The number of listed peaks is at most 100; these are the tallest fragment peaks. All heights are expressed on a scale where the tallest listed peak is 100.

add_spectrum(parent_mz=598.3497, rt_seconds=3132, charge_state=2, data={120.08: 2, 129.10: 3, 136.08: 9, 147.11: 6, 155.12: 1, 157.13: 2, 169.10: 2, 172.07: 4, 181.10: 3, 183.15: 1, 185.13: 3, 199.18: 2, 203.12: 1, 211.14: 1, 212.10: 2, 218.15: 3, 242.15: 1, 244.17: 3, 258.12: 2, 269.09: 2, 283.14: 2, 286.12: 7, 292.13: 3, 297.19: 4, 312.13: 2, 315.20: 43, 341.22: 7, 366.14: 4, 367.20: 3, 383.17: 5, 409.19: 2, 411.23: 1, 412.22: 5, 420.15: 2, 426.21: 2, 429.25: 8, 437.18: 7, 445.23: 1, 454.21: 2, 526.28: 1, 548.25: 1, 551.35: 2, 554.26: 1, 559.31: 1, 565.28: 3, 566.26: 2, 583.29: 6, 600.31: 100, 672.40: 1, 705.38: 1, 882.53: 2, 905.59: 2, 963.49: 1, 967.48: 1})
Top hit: IAEPLLSDLPK
Certainty: 0.90
PTMs: none | Monoisotopic mass: 1194.6860 Da | Error: -1.0 ppm | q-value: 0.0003 | Residues the ladder does not order: I1-A2, P4-L5, S7-L9
Ion assignments:
y1-H2O 129.10
y1 147.11
a2 157.13
b2 185.13
y2 244.17
y5 559.31
y6 672.40
y8 882.53

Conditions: Digestion of the proteins employed trypsin. The peptide ions were fragmented by HCD.